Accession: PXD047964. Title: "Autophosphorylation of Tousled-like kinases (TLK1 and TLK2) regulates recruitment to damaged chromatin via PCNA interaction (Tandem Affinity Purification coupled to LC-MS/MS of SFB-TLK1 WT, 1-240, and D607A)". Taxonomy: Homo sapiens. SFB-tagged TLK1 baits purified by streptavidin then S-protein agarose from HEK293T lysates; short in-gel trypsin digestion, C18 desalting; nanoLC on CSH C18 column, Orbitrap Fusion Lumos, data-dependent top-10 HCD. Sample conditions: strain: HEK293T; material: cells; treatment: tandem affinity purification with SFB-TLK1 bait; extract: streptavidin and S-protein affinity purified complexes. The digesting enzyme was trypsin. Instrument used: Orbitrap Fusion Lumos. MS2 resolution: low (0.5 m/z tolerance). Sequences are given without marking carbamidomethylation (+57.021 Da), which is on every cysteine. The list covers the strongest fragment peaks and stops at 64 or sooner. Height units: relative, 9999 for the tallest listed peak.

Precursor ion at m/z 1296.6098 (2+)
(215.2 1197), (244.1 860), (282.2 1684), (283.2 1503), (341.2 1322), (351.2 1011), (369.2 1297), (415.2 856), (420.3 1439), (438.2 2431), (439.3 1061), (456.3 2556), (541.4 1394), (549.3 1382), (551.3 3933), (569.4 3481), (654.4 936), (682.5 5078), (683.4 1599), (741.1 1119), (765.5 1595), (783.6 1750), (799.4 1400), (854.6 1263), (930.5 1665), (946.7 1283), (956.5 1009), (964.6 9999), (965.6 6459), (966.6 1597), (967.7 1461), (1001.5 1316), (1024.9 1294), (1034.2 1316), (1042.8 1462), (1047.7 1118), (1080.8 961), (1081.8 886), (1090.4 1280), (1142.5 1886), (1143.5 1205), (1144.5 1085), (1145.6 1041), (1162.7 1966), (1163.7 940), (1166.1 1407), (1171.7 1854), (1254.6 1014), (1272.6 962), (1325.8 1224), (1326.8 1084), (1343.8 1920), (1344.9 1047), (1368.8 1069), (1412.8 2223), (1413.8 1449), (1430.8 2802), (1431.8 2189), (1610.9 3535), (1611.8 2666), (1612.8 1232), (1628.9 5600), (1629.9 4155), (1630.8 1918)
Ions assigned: 964.6 = y9, 1162.7 = y11 +PT, 549.3 = b6, 799.4 = b8 +LH, 930.5 = b9 +M, 1001.5 = b10 +A, 1171.7 = b12 +GL, 1272.6 = b13 +T, 1343.8 = b14 +A, 1430.8 = b15 +S, 1628.9 = b17 +PT, 1042.8 = b22²⁺, 1047.7 = y10-H2O, 1254.6 = b13-H2O, 1325.8 = b14-H2O, 1412.8 = b15-H2O, 1610.9 = b17-H2O, 946.7 = y9-H2O or b20-H2O²⁺, 965.6 = y9+i, 1163.7 = y11+i, 1326.8 = b14-H2O+i, 1344.9 = b14+i, 1413.8 = b15-H2O+i, 1431.8 = b15+i, 1629.9 = b17+i
Assignment: SN[Deamidated]SSGN[Deamidated]LHMAGLTASPTPPSSSIITY
Reliability: probable
Modifications: deamidation on N2 and deamidation on N6 | Neutral mass: 2591.205 Da